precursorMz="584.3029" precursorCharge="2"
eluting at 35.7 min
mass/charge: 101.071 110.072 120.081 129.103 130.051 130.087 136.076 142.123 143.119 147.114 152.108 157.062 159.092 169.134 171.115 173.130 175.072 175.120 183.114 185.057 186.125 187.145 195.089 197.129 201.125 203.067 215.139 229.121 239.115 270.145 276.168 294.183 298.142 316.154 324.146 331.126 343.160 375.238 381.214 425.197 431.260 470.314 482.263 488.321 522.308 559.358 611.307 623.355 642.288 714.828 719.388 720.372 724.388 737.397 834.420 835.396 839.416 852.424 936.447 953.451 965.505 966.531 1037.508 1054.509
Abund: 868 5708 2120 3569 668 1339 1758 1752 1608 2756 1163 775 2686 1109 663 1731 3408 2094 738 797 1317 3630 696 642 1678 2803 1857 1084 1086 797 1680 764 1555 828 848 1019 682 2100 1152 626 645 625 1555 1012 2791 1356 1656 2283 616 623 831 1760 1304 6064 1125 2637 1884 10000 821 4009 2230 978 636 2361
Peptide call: LTNDLETSFK 99%
Error: +8.0 ppm
Intensity explained: 29%
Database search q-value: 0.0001
Source protein: DNA-directed RNA polymerase, mitochondrial (RPO41, P13433)
Residues: 174-183
Organism: Saccharomyces cerevisiae
Stretches of unproven order: none
Peak assignments:
953.451 y8
187.145 a2
129.103 y1-H2O
147.114 y1
1054.509 y9
120.081 F immonium
839.416 y7
215.139 b2
611.307 y5
482.263 y4
130.087 y1-NH3
724.388 y6
381.214 y3
331.126 int(TND)
936.447 y8-NH3
294.183 y2
343.160 int(NDL)
197.129 b2-H2O

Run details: The sample is from Saccharomyces cerevisiae. Sample conditions: material: mitochondria; genotype: fmp40 deletion; method: Orbitrap Exploris 480, DDA positive mode. Proteolysis: trypsin. Peptides were fragmented with HCD.